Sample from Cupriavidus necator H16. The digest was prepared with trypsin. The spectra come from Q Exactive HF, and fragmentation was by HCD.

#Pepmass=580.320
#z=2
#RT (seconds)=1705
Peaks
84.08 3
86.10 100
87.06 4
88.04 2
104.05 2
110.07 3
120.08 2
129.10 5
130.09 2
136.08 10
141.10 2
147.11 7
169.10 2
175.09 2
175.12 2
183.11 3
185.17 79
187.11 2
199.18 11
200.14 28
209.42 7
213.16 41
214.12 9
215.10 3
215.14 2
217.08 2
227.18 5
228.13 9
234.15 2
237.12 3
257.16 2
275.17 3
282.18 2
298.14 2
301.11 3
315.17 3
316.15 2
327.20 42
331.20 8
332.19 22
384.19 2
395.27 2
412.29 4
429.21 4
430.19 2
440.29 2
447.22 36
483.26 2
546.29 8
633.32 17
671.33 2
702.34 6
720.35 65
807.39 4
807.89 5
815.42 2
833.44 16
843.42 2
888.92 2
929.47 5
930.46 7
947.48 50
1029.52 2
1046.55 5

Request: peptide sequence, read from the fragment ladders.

The uncharged mass of the precursor at m/z 580.320 (2+) is 1158.625 Da.

y series read C-terminus first; origin at water plus a proton (19.018):
y1 147.11: +128.09 = K
y2 275.17: +128.06 = Q
y3 332.19: +57.02 = G
y4 447.22: +115.03 = tentatively D
y5 546.29: +99.07 = V
y6 633.32: +87.03 = S
y7 720.35: +87.03 = S
y8 833.44: +113.09 = L/I
y9 947.48: +114.04 = N
y10 1046.55: +99.07 = V
Delta (MH+ - last y): 113.08 = L/I

In the b series, reading runs from the N-terminus and begins at a proton (1.007):
b2 213.16: +212.15 = a gap that fits L/I + V (order open)
b3 327.20: +114.04 = N
b4 440.29: +113.09 = L/I

What the steps support is LVNLSSV[115.03]GQK; they leave the rest open. Any L could be I.

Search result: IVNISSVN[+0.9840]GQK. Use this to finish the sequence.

- N[+0.9840]: calculated 115.027, observed 115.03
The peptide's calculated mass is 1158.624 Da.

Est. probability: 99%
Marked peaks: [(147.11, "y1+"), (275.17, "y2+"), (332.19, "y3+"), (447.22, "y4+"), (546.29, "y5+"), (633.32, "y6+"), (720.35, "y7+"), (833.44, "y8+"), (947.48, "y9+"), (1046.55, "y10+"), (213.16, "b2+"), (327.20, "b3+"), (440.29, "b4+"), (129.10, "y1-H2O+"), (130.09, "y1-NH3+"), (257.16, "y2-H2O+"), (315.17, "y3-NH3+"), (429.21, "y4-H2O+"), (430.19, "y4-NH3+"), (702.34, "y7-H2O+"), (815.42, "y8-H2O+"), (929.47, "y9-H2O+"), (930.46, "y9-NH3+"), (1029.52, "y10-NH3+"), (185.17, "a2+"), (412.29, "a4+"), (169.10, "int(SV-H2O)"), (187.11, "int(SV)"), (200.14, "int(NI-CO)"), (214.12, "int(VN)"), (215.10, "int(VN[+0.9840])"), (228.13, "int(NI)"), (301.11, "int(N[+0.9840]GQ)"), (84.08, "immonium K-NH3"), (86.10, "immonium L/I"), (87.06, "immonium N")]